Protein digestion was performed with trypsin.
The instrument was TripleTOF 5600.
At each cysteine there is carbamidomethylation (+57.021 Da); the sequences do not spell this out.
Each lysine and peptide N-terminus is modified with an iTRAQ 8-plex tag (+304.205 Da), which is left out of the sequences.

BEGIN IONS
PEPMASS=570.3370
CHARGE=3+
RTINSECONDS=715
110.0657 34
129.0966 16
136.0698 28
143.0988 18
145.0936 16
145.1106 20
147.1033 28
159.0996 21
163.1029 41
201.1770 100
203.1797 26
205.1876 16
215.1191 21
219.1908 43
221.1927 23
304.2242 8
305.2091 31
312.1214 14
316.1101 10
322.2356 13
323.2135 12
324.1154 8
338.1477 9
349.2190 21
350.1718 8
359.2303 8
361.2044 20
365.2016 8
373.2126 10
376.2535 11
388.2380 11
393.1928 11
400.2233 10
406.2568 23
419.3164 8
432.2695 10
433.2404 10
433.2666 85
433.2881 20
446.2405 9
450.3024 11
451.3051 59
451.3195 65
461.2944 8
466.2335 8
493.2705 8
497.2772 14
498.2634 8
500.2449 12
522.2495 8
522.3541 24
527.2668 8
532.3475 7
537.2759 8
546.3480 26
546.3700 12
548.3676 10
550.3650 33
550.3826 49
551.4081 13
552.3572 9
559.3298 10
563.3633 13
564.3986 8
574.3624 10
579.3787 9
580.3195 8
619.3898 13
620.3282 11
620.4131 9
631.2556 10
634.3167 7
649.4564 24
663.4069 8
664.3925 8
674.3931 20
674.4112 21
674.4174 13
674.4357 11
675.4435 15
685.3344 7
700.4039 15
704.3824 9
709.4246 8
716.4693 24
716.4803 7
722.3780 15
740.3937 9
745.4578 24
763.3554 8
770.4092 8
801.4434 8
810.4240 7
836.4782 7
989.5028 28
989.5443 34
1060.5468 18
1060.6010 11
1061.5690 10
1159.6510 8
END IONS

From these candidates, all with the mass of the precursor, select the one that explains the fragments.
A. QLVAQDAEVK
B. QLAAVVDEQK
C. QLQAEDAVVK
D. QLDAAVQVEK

Pick C, QLQAEDAVVK.

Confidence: almost certain
Peak assignments: 433.2666 (b1); 451.3195 (y1); 550.3826 (y2); 305.2091 (tag ion); 989.5028 (b6); 546.3480 (b2); 649.4564 (y3); 745.4578 (b4); 674.4112 (b3); 1060.5468 (b7)